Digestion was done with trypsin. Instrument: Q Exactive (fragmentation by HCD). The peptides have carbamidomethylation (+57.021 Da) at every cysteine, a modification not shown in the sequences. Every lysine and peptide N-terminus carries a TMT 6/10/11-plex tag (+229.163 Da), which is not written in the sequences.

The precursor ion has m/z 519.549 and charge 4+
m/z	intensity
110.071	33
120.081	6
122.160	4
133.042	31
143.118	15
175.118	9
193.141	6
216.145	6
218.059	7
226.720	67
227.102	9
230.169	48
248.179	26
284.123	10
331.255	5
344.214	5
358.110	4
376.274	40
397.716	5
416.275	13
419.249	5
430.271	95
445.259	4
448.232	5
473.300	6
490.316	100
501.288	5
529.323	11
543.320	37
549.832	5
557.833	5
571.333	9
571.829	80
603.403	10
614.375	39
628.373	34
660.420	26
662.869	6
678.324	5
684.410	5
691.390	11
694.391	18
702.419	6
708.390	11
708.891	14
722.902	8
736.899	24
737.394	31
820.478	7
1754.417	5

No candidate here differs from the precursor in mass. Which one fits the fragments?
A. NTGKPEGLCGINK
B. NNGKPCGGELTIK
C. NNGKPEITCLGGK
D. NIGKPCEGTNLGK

Best fit: A

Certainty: 0.99
What each peak is: 376.274 y1 | 490.316 y2 | 603.403 y3 | 660.420 y4 | 344.214 b1 | 445.259 b2 | 430.271 b4++ | 543.320 b6++ | 571.829 b7++ | 628.373 b8++ | 708.390 b9++ | 736.899 b10++ | 473.300 y2-NH3 | 218.059 internal CG | 227.102 internal PE | 284.123 internal PEG | 133.042 imm. C(cam) | 230.169 whole tag | 708.891 b9++ isotope | 737.394 b10++ isotope